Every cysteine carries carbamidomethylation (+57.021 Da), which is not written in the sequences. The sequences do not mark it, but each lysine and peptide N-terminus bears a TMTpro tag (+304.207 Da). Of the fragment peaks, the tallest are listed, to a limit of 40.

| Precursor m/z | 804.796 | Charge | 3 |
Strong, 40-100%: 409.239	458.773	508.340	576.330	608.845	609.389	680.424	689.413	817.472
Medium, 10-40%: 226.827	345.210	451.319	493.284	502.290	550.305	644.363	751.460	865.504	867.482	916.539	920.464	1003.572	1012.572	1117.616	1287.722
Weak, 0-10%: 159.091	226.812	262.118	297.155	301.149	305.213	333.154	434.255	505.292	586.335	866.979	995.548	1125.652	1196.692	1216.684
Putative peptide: EAAIQVSNVAIFNAATGK - 0.99
Bond coverage: 17 of 17
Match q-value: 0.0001
Peak annotations:
internal FN: 262.118
internal VSN: 301.149
tag ion: 305.213
internal FNA: 333.154
b1: 434.255
y1: 451.319
b2: 505.292
y2: 508.340
b3: 576.330
y3: 609.389
y4: 680.424
b4: 689.413
y5: 751.460
b5: 817.472
y6: 865.504
b6: 916.539
y7-NH3: 995.548
b7: 1003.572
y7: 1012.572
b8: 1117.616
y8: 1125.652
y9: 1196.692
b9: 1216.684
b10: 1287.722

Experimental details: The sample was digested using trypsin. Instrument = Orbitrap Fusion Lumos.